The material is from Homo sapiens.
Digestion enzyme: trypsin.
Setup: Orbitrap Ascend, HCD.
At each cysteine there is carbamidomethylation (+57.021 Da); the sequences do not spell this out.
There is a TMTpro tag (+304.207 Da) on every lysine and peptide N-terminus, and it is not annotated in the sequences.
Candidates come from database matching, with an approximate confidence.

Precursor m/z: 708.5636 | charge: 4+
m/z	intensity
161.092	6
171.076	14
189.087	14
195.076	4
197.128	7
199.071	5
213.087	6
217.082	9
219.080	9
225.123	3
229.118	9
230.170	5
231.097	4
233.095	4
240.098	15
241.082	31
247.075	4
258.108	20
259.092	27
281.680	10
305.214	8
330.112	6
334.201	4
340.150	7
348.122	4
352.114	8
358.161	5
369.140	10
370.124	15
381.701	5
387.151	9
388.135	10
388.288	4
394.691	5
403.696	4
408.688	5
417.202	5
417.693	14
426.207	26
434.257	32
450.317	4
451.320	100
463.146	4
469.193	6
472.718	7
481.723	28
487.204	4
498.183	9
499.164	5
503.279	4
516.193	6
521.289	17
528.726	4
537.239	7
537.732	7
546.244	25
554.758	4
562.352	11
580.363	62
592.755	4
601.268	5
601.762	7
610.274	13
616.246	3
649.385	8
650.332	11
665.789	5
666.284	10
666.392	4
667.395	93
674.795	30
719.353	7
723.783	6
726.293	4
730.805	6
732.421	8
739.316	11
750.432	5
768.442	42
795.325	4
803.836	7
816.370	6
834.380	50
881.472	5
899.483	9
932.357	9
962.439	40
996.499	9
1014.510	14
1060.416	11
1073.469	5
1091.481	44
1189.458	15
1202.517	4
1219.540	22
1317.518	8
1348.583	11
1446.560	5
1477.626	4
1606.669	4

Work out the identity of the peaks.
internal TS-28 = 161.092, internal TS-18 = 171.076, internal TS = 189.087, internal SE-18 = 199.071, internal SE = 217.082, internal DM-28 = 219.080, internal ID = 229.118, internal EE-28 = 231.097, internal MT = 233.095, internal QE-18 = 240.098, internal EE-18 = 241.082, internal DM = 247.075, internal QE = 258.108, internal EE = 259.092, y2-18^2 = 281.680, tag ion = 305.214, internal DMT-18 = 330.112, y3^2 = 334.201, internal EID-18 = 340.150, internal DMT = 348.122, internal EID = 358.161, internal EQE-18 = 369.140, internal EEE-18 = 370.124, internal EQE = 387.151, internal EEE = 388.135, b1 = 434.257, y1 = 451.320, internal EEID = 487.204, b2-18 = 503.279, internal EQEE = 516.193, b2 = 521.289, y2-18 = 562.352, y2 = 580.363, y3-18 = 649.385, b3 = 650.332, y3 = 667.395, b4-98 = 719.353, y4-18 = 750.432, y4 = 768.442, b5-98 = 834.380, y5-18 = 881.472, y5 = 899.483, b5 = 932.357, b6-98 = 962.439, y6-18 = 996.499, y6 = 1014.510, b6 = 1060.416, b7-98 = 1091.481, b7 = 1189.458, b8-98 = 1219.540, b8 = 1317.518, b9-98 = 1348.583, b9 = 1446.560, b10-98 = 1477.626, b11-98 = 1606.669

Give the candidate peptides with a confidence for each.
ESES[Phospho]DQEQEEEIDMTSEK, probability 99%

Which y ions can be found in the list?
y1, y2, y3, y4, y5 and y6.

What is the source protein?
Ankyrin-2 (ANK2, Q01484), residues 1458 to 1475.

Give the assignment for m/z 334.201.
The peak at m/z 334.201 is assigned to y3^2, which represents the last 3 residues (SEK), charge 2+.

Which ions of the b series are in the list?
b1, b2, b3, b5, b6, b7, b8 and b9.